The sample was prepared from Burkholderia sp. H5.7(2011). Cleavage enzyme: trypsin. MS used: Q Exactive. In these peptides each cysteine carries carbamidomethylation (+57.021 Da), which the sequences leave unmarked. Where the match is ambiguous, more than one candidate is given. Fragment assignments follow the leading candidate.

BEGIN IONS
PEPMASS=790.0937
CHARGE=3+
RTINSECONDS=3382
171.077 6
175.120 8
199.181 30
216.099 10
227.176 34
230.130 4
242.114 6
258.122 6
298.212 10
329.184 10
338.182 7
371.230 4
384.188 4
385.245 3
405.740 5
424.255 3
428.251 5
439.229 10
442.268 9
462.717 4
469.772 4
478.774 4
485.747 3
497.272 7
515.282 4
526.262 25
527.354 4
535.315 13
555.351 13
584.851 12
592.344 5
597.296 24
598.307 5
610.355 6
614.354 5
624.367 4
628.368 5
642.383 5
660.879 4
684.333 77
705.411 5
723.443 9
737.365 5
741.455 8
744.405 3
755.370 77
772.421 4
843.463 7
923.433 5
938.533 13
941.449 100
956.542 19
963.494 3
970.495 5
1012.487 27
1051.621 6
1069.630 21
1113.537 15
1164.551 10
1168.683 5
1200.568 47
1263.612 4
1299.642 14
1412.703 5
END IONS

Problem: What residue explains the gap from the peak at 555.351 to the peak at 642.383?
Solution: Difference 87.032, in line with serine (S) (residue mass 87.032).

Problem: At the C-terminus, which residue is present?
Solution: R (arginine).

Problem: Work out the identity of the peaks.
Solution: y1 +R at 175.120, y2 +Y at 338.182, y3 +T at 439.229, y4 +S at 526.262, y5 +A at 597.296, y6 +S at 684.333, y7 +A at 755.370, y8 +W at 941.449, y9 +A at 1012.487, y10 +T at 1113.537, y11 +S at 1200.568, y12 +V at 1299.642, y13 +L at 1412.703, b2 +IL at 227.176, b3 +A at 298.212, b4 +S at 385.245, b5 +G at 442.268, b6 +L at 555.351, b7 +S at 642.383, b8 +V at 741.455, b10 +SQ at 956.542, b11 +L at 1069.630, b12 +V at 1168.683, y7-H2O at 737.365, y8-H2O at 923.433, y8-NH3^2 at 462.717, b5-H2O at 424.255, b7-H2O at 624.367, b8-H2O at 723.443, b10-H2O at 938.533, b11-H2O at 1051.621, a2 at 199.181, a6 at 527.354, internal SQ at 216.099, internal AW-CO at 230.130, internal AW at 258.122, internal SQL at 329.184, internal VSQL at 428.251

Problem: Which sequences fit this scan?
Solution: ILASGLSVSQLVSTAWASASTYR
Confidence: confident

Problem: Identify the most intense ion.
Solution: The peak at m/z 941.449 is the ion y8, which here means the last 8 residues (WASASTYR), charge 1+.

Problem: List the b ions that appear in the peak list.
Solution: b2, b3, b4, b5, b6, b7, b8, b10, b11 and b12.

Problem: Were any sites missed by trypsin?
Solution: Missed cleavages: none.